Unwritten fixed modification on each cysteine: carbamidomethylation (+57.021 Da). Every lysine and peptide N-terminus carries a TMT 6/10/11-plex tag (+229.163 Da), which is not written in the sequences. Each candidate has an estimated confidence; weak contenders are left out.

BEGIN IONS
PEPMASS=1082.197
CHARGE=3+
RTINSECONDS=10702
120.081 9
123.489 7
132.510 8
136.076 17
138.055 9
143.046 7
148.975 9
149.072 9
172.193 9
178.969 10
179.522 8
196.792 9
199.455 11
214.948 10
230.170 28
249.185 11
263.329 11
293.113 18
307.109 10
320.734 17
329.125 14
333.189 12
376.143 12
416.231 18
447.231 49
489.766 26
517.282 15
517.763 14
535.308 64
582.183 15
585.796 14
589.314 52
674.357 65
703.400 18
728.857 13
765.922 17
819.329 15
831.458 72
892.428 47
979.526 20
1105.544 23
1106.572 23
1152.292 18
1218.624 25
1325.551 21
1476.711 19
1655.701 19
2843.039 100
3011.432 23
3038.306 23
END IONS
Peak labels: 333.189 y3 +ASR; 447.231 y4 +N; 674.357 y6 +QV; 892.428 y7 +W[Dioxidation]; 1105.544 y9 +NV; 1218.624 y10 +L; 1476.711 y12 +EE; 535.308 b3 +GFT; 703.400 b5 +PA; 831.458 b6 +Q; 293.113 int. EY; 120.081 imm F; 136.076 imm Y; 230.170 intact tag
Peptide: GFTPAQFQAALDEYEELNVW[Dioxidation]QVNASR
Match probability: 40%
Other contenders: something unlisted, 60%
Precursor neutral mass: 3243.569 Da

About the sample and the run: Sample species: Homo sapiens. Sample details: material: lung tissue; clinical group: never-smoker lung adenocarcinoma without EGFR or ALK alteration; extract: tryptic peptides, high-pH reversed-phase fraction, global proteome; fraction: 14. Enzyme used for proteolysis: trypsin. Data were collected with HCD fragmentation on Q Exactive.